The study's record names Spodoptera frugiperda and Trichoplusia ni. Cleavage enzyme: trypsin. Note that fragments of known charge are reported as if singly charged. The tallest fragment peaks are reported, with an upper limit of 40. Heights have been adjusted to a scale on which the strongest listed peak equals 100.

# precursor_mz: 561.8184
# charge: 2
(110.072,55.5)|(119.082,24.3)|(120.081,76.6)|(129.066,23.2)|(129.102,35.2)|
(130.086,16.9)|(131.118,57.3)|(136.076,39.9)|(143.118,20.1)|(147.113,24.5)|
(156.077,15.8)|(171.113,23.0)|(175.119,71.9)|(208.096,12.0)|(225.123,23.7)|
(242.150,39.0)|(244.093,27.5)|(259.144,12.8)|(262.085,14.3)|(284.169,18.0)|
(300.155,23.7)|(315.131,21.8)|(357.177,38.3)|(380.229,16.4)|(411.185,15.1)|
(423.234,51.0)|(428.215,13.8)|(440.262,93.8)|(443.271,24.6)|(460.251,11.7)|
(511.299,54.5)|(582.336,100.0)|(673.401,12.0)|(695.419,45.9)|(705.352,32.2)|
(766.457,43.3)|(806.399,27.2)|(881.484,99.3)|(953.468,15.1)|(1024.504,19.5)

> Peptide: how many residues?
The peptide is 11 residues long.

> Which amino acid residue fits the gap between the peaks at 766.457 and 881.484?
Measured gap 115.027 versus residue mass 115.027: a match to aspartate (D).

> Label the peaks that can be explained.
175.12: y1 | 440.26: y4 | 511.30: y5 | 582.34: y6 | 695.42: y7 | 766.46: y8 | 881.48: y9 | 242.15: b2 | 357.18: b3 | 428.22: b4 | 423.23: y4-NH3 | 225.12: b2-NH3 | 411.19: b4-NH3 | 244.09: internal-QD | 300.16: internal-DAL | 315.13: internal-QDA

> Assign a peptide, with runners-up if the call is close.
LQDALAAPPAR
Confidence in the match: 99%

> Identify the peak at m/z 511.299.
m/z 511.299 corresponds to y5, i.e. the last 5 residues (APPAR), charge 1+.

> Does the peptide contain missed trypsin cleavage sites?
Missed cleavages: none.

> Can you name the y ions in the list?
y1, y4, y5, y6, y7, y8 and y9.